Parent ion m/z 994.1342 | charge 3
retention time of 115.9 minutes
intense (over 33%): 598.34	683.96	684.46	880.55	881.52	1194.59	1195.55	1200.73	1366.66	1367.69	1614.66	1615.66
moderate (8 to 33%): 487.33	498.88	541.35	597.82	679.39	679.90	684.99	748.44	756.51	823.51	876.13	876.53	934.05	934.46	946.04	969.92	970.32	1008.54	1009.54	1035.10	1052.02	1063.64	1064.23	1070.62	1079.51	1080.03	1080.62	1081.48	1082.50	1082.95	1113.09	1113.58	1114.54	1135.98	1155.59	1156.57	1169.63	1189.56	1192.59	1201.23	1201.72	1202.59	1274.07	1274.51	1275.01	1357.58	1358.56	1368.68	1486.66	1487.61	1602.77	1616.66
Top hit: [TMT6plex]-VDSGC[Carbamidomethyl]WM[Oxidation]LYEQPNFQGPQYFLR
How sure: 0.50
Not ruled out: [TMT6plex]-VDSGC[Carbamidomethyl]WM[Oxidation]IYEQPNFQGPQYFLR (confidence 0.50)
I/L variants: identical fragment masses.
Ions assigned (first sequence): 598.34 (y(4)) | 683.96 (y(11)^2) | 823.51 (y(6)) | 880.55 (y(7)) | 881.52 (y(7) iso1) | 934.46 (b(6)) | 1008.54 (y(8)) | 1070.62 (b(16)-H2O^2) | 1079.51 (b(16)^2) | 1081.48 (b(7)) | 1082.50 (b(7) iso1) | 1155.59 (y(9)) | 1156.57 (y(9) iso1) | 1194.59 (b(8)) | 1195.55 (b(8) iso1) | 1274.07 (b(19)^2) | 1357.58 (b(9)) | 1358.56 (b(9) iso1) | 1366.66 (y(11)) | 1367.69 (y(11) iso1) | 1486.66 (b(10)) | 1487.61 (b(10) iso1) | 1614.66 (b(11))

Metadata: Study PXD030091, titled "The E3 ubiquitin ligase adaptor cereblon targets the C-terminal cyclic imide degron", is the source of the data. The study's record names Homo sapiens and Bos taurus. Conditions of this sample: material: eye lens; extract: tryptic peptides, high-pH reversed-phase fraction; fraction: 4. Cleavage enzyme: trypsin. Peptides were fragmented with CID and the spectra were recorded on Orbitrap Fusion Lumos. Low-resolution MS/MS; allow 0.5 m/z on fragment masses.